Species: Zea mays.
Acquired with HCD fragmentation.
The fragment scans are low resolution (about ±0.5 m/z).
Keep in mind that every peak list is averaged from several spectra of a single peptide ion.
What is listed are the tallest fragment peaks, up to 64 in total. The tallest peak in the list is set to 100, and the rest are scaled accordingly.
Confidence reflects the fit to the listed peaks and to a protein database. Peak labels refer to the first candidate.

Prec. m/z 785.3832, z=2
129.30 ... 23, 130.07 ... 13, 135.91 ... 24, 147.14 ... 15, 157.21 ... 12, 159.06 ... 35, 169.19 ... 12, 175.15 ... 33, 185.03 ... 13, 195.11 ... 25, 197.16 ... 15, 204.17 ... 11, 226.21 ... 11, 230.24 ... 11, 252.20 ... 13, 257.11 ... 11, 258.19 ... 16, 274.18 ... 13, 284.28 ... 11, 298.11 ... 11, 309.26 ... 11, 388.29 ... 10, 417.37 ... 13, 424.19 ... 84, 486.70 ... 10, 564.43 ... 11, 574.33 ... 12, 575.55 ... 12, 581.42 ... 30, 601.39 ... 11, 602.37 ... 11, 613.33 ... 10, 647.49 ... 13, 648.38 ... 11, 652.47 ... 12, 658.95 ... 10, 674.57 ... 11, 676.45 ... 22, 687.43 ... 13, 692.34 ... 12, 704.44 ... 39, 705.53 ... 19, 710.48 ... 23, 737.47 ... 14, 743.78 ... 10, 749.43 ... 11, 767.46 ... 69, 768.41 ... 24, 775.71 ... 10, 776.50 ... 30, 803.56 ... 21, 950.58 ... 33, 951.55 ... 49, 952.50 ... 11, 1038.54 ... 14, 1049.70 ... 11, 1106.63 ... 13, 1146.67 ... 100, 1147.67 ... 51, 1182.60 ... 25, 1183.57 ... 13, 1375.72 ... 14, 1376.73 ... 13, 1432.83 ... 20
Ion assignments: 175.15 y(1); 647.49 y(5); 704.44 y(6); 803.56 y(7); 950.58 y(8); 1049.70 y(9); 1146.67 y(10); 1375.72 y(13); 1432.83 y(14); 195.11 b(2); 252.20 b(3); 309.26 b(4); 424.19 b(5); 767.46 b(8); 157.21 y(1)-H2O; 417.37 y(3)-NH3; 687.43 y(6)-NH3; 749.43 b(8)-H2O; 776.50 p-H2O++; 705.53 y(6) 13C; 768.41 b(8) 13C; 1147.67 y(10) 13C; 1376.73 y(13) 13C
Top hit: HGGGDPVFVGVNMQR
How sure: 99%
Mods: none | Chemical formula: C67H104N22O20S | Share of listed intensity explained: 52% | Backbone bonds with an ion: 11 of 14